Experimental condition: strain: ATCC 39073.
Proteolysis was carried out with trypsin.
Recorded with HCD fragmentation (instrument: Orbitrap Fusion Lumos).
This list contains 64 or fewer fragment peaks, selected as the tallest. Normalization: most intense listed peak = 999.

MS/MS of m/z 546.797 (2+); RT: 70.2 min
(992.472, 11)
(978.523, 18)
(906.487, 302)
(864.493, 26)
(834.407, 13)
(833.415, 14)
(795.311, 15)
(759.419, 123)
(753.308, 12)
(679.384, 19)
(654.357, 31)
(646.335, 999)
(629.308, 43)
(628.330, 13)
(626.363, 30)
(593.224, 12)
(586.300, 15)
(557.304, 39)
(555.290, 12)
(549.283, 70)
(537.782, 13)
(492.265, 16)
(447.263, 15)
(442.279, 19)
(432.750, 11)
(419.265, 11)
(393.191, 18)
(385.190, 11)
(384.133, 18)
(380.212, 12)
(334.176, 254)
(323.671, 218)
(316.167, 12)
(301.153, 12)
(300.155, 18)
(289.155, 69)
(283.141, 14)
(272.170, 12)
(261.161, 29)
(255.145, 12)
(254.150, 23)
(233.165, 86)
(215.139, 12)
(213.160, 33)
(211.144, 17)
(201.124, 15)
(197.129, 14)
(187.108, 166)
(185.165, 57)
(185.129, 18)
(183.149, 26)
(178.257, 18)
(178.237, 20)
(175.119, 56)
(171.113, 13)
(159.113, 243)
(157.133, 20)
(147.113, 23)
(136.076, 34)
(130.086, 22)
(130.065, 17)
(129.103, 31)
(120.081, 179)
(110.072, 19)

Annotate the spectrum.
[(175.119, "y1"), (393.191, "y3"), (492.265, "y4"), (549.283, "y5"), (646.335, "y6"), (323.671, "y6 2+"), (759.419, "y7"), (380.212, "y7 2+"), (906.487, "y8"), (187.108, "b2"), (334.176, "b3"), (447.263, "b4"), (628.330, "y6-H2O"), (629.308, "y6-NH3"), (316.167, "b3-H2O"), (159.113, "a2"), (419.265, "a4"), (183.149, "int. LP-CO"), (211.144, "int. LP"), (233.165, "int. FL-CO"), (254.150, "int. PGV"), (261.161, "int. FL"), (385.190, "int. PGVM"), (120.081, "Imm-F")]

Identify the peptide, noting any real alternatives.
SVFLPGVMSR
Probability: 0.99

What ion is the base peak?
Peak m/z 646.335 -> y6: the last 6 residues (PGVMSR), charge 1+.